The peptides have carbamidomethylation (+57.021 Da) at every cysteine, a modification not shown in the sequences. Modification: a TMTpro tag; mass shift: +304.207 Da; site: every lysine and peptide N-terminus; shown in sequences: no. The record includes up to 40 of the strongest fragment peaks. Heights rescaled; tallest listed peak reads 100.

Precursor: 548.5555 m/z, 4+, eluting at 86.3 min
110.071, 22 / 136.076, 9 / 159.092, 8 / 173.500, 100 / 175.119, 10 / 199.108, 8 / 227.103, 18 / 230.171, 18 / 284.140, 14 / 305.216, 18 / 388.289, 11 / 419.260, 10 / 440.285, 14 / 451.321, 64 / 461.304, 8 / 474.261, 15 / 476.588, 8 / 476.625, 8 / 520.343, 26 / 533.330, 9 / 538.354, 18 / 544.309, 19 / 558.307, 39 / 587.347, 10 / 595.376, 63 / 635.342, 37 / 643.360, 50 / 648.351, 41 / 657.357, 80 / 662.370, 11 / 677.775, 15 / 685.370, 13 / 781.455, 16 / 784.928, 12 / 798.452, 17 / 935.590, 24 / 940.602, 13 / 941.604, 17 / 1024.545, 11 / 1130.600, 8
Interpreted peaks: 451.321: y1; 538.354: y2; 595.376: y3; 781.455: y4; 533.330: b2; 662.370: b3; 474.261: b5++; 558.307: b7++; 657.357: b9++; 520.343: y2-H2O; 648.351: b9-H2O++; 199.108: internal PT; 284.140: internal PW; 159.092: imm(W); 305.216: tag ion
Suggested sequence: EVEERPAPTPWGSK - 0.99
Mods: only the fixed ones
Chemical formula: C86[13C]14H157N21[15N]4O29
Calculated mass: 2190.1930 Da
Precursor error: -0.1 ppm
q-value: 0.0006
Stretches of unproven order: E1-V2, E4-R5, P6-A7, P8-T9

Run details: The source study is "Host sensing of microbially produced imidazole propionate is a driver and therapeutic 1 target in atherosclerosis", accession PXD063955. Taxonomy: Mus musculus. Peptides were generated by digestion with trypsin. MS/MS on Orbitrap Fusion, fragmentation by HCD.